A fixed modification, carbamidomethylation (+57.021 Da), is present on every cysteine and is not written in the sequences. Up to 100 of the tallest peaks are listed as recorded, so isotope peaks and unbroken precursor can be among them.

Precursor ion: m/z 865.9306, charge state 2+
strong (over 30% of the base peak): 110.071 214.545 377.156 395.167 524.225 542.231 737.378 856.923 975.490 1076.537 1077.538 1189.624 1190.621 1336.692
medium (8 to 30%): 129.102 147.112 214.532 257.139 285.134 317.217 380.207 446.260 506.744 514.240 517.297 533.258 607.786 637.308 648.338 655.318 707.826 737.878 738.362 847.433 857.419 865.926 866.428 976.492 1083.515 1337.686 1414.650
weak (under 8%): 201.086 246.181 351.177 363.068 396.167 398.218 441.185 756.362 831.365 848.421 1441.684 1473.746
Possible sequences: {"EQHFITGAQAMAEAVK": 0.99}
Molecular formula: C75H119N21O24S | Monoisotopic mass: 1729.8458 Da | Backbone bonds with an ion: 13 of 15 | Neutral mass: 1729.847 Da | Order not shown by the fragments: E1-Q2, G7-A8
Annotation:
110.07	H immonium
129.10	y1-H2O
147.11	y1
201.09	internal AE
246.18	y2
257.14	internal HF-CO
285.13	internal HF
317.22	y3
377.16	b3-H2O
395.17	b3
396.17	b3 isotope
398.22	internal HFI
446.26	y4
506.74	b9^2
514.24	a4
517.30	y5
524.23	b4-H2O
533.26	b10-H2O^2
542.23	b4
607.79	b11^2
637.31	b5-H2O
648.34	y6
655.32	b5
707.83	b13^2
737.38	y14^2
737.88	y14^2 isotope
738.36	b6-H2O
756.36	b6
847.43	y8
856.92	p-H2O^2
857.42	p-H2O^2 isotope
865.93	p^2
866.43	p^2 isotope
975.49	y10
976.49	y10 isotope
1076.54	y11
1077.54	y11 isotope
1083.52	b10
1189.62	y12
1190.62	y12 isotope
1336.69	y13
1337.69	y13 isotope
1414.65	b13
1473.75	y14

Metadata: Enzyme: trypsin.